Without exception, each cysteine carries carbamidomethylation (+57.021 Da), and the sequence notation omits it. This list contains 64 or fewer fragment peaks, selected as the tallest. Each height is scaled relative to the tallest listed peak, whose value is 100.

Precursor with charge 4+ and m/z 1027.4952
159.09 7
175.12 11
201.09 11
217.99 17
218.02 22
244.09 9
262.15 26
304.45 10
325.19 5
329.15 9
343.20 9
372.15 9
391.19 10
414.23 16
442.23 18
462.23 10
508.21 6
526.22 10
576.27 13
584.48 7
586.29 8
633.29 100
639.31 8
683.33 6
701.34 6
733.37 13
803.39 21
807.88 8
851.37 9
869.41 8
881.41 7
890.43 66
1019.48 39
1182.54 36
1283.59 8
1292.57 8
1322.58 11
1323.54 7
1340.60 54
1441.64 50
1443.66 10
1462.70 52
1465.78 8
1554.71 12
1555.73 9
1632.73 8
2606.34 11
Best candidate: no confident match
Precursor neutral mass: 4105.952 Da

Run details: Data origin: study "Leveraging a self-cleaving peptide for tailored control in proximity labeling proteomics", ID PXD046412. This sample is of Homo sapiens origin. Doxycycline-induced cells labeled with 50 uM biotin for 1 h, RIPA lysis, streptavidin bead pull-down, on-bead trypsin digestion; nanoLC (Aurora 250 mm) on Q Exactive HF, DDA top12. Sample conditions: material: cells; extract: streptavidin pull-down of biotinylated proteins. Digestion enzyme: trypsin. Instrument: Q Exactive HF. The fragment scans are low resolution (about ±0.5 m/z).